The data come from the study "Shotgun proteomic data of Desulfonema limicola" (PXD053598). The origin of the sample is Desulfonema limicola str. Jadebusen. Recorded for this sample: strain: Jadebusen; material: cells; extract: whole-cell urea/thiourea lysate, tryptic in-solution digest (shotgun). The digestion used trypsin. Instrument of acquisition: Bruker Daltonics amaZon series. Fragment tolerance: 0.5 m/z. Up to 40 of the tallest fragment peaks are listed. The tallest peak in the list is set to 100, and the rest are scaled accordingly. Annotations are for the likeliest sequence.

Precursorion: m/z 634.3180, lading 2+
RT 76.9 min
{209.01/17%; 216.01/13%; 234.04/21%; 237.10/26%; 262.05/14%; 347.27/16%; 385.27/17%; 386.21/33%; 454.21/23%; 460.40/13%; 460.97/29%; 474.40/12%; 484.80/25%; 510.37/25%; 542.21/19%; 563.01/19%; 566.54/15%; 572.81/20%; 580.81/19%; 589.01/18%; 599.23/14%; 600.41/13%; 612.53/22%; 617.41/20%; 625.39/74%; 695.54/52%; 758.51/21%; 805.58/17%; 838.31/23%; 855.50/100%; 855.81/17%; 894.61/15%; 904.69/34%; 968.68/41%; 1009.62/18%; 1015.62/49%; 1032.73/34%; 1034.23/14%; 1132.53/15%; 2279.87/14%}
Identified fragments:
m/z 234.04: y2
m/z 347.27: y3
m/z 385.27: a4
m/z 484.80: y8++
m/z 510.37: y4
m/z 612.53: b6-H2O
m/z 625.39: precursor-H2O++
m/z 695.54: y6
m/z 758.51: b7
m/z 855.50: y7
m/z 968.68: y8
Putative IDs:
1. LGEIC[+57.0215]GQYLSK 99%
Modifications: carbamidomethylation on C5; Elemental formula: C55H90N14O18S; Theoretical neutral mass: 1266.6278 Da; Intensity explained: 41%; Backbone bonds with an ion: 6 of 10; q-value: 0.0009; Protein match: Single-stranded DNA-binding protein (ssb1, A0A975GEW8); Species: Desulfonema limicola; Neutral mass: 1266.621 Da